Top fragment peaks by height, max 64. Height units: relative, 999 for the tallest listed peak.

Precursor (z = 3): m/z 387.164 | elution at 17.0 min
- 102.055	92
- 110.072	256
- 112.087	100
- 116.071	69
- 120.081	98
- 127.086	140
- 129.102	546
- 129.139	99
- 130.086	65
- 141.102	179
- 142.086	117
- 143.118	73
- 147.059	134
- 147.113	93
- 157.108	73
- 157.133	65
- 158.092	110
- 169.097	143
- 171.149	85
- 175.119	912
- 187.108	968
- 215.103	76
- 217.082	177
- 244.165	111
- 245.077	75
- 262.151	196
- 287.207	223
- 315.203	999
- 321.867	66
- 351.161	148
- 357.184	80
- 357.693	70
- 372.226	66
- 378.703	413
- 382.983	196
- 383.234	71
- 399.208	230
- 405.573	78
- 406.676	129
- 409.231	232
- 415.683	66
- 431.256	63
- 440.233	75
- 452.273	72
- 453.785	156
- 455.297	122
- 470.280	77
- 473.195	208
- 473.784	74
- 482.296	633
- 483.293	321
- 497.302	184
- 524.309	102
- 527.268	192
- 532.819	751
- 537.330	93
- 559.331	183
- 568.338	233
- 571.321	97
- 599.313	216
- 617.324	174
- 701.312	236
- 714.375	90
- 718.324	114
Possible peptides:
1. DVDEC[+71.0371]QHSR (probable, 90%)
Modified residues: propionamide on C5; Molecular formula: C44H70N16O19S; Cleavages seen: 7 of 8; Source protein: Nidogen-1 (Nid1, P10493); Protein's organism: Mus musculus
Fragment annotation: [(102.055, "Imm-E"), (110.072, "Imm-H"), (112.087, "Imm-R-NH3"), (157.108, "y1-H2O"), (158.092, "y1-NH3"), (175.119, "y1"), (187.108, "a2"), (215.103, "b2"), (262.151, "y2"), (351.161, "y5++"), (399.208, "y3"), (406.676, "y6-H2O++"), (415.683, "y6++"), (473.195, "y7++"), (527.268, "y4"), (701.312, "y5")]

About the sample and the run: Organism(s): Mus musculus. Label-free quantitative proteomics of integral membrane fractions from brain and other organs of adult wild-type mice, used to compare the abundance of calcium transport systems (PMCA, NCX, SERCA) across tissues. There is one run per tissue. Experimental condition: genotype: wild type; material: lung; extract: integral membrane fraction (carbonate-extracted); time: adult. Digested with trypsin.